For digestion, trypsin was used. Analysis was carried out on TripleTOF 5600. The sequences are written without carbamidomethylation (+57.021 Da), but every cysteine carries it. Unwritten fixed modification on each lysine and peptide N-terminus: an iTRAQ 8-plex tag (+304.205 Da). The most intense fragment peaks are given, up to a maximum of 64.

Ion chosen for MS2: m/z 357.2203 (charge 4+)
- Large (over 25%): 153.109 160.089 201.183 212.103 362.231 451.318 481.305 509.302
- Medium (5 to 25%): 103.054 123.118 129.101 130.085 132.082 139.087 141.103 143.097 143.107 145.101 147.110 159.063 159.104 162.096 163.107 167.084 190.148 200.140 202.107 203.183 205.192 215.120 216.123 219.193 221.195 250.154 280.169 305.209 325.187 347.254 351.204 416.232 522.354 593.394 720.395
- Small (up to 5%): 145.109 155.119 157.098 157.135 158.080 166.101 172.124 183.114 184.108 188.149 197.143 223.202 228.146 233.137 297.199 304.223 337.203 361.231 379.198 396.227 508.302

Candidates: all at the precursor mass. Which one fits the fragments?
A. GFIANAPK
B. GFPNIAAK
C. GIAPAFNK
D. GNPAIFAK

It's B: GFPNIAAK. Tally of matched b and y ions: 3 for A, 7 for B, 2 for C and 3 for D.

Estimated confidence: 99%
What each peak is: 362.231 b1; 509.302 b2; 481.305 a2; 451.318 y1; 522.354 y2; 720.395 b4; 305.209 tag ion; 325.187 int. PNI; 593.394 y3; 297.199 y3^2